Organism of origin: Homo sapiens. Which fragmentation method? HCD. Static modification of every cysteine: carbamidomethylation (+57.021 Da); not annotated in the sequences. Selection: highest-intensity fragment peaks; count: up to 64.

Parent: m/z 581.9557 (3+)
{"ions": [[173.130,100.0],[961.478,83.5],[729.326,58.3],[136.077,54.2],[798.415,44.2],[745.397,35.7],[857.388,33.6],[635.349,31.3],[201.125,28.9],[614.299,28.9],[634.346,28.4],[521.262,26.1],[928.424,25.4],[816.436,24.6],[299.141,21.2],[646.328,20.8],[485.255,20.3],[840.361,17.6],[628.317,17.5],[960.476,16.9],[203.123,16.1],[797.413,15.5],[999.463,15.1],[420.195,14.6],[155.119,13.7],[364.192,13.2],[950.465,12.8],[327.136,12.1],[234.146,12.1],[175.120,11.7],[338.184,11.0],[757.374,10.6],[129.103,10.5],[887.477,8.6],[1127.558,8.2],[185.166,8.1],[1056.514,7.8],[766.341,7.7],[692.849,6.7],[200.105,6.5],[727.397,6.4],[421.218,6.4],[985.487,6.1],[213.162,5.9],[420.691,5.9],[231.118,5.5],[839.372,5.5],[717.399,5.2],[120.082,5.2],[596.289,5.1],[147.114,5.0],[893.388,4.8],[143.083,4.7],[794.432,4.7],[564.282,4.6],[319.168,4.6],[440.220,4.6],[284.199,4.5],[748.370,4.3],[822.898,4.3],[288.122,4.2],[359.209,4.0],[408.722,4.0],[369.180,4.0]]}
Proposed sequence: KVMEGTVAAQDEFYR
Conf.: 99%
Elemental formula: C76H118N20O25S | Calculated monoisotopic mass: 1742.8298 Da | Mass error: +8.9 ppm | Bonds covered: 9 of 14 | Species: Homo sapiens | Stretches of unproven order: K1-T6
Ions assigned: {"120.08": "Imm-F", "136.08": "Imm-Y", "143.08": "int(AA)", "173.13": "int(TV-CO)", "175.12": "y1", "200.11": "int(AQ)", "201.13": "int(TV)", "203.12": "int(VM-CO)", "231.12": "int(VM)", "288.12": "int(EGT)", "299.14": "y4-NH3 2+", "338.18": "y2", "408.72": "b8 2+", "420.20": "y6-H2O 2+", "485.26": "y3", "596.29": "y4-H2O", "614.30": "y4", "628.32": "b6-H2O", "646.33": "b6", "717.40": "a7", "729.33": "y5", "745.40": "b7", "816.44": "b8", "839.37": "y6-H2O", "840.36": "y6-NH3", "857.39": "y6", "887.48": "b9", "928.42": "y7", "999.46": "y8"}